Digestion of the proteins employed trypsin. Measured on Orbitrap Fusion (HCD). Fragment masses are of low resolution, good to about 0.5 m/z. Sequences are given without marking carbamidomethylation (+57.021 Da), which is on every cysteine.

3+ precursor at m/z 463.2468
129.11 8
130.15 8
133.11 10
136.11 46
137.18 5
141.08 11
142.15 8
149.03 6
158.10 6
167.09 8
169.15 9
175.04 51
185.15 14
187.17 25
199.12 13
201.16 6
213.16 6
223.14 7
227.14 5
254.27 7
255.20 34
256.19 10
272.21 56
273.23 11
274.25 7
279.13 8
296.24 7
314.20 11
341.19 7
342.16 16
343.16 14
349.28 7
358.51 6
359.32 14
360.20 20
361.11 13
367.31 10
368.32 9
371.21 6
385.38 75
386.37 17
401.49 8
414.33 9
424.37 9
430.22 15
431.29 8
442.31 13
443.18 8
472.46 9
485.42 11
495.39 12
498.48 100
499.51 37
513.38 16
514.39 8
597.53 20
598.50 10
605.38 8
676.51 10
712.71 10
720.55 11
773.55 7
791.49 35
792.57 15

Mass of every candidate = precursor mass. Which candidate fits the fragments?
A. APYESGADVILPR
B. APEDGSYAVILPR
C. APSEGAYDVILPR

Answer: C, APSEGAYDVILPR. Matching the b and y ions to the spectrum gives 11 for A, 9 for B and 13 for C.

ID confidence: near certain
Annotated peaks: 175.04 [y1]; 272.21 [y2]; 385.38 [y3]; 498.48 [y4]; 597.53 [y5]; 169.15 [b2]; 442.31 [b5]; 513.38 [b6]; 676.51 [b7]; 791.49 [b8]; 254.27 [y2-18]; 414.33 [a5]; 367.31 [b4-18 or y3-18]; 136.11 [Y immonium]; 386.37 [y3 isotope]; 499.51 [y4 isotope]; 598.50 [y5 isotope]; 792.57 [b8 isotope]